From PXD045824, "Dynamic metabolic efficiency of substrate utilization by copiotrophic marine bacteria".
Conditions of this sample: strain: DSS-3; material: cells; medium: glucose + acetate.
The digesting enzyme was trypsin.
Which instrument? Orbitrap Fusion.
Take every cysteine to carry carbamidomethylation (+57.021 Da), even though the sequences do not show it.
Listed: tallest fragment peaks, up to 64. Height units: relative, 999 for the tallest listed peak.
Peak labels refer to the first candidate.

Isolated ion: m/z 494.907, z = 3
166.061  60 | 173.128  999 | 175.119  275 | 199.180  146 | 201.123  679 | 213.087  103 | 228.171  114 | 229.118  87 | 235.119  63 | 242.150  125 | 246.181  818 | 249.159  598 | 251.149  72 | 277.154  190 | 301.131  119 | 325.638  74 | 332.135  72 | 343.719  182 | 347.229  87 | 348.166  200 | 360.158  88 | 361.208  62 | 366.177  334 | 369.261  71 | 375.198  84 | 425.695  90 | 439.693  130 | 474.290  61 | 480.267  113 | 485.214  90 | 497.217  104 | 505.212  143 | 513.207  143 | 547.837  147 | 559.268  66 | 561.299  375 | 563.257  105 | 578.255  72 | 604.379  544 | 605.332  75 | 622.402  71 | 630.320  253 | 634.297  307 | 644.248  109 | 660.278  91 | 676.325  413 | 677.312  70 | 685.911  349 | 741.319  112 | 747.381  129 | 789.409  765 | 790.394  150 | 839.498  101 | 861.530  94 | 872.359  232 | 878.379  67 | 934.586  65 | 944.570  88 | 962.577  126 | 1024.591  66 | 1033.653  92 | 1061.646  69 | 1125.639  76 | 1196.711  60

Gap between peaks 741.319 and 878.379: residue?
Gap of 137.060 observed, consistent with residue mass 137.059 for histidine (H).

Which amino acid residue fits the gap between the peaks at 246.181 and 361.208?
The interval measures 115.027 and matches aspartate (D), residue mass 115.027.

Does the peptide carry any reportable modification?
No modifications to list.

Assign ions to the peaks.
{"a2": 201.123, "y2-18": 228.171, "b2": 229.118, "y2": 246.181, "b3-18": 348.166, "internal-MID": 360.158, "y3": 361.208, "b3": 366.177, "b7^2": 439.693, "y4": 474.290, "internal-HMID": 497.217, "b8^2": 505.212, "internal-HPDY": 513.207, "y9^2": 559.268, "b5": 578.255, "y5": 605.332, "internal-PDYHM": 644.248, "b6": 741.319, "b7": 878.379}

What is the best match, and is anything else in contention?
1) DIHPDYHMIDVK [near certain, 99%]
Another precursor seems to contribute: AGLIALCDR/2 at m/z 494.77, with y1 175.119, b3 242.150, y4 563.257, y5 634.297, y6 747.381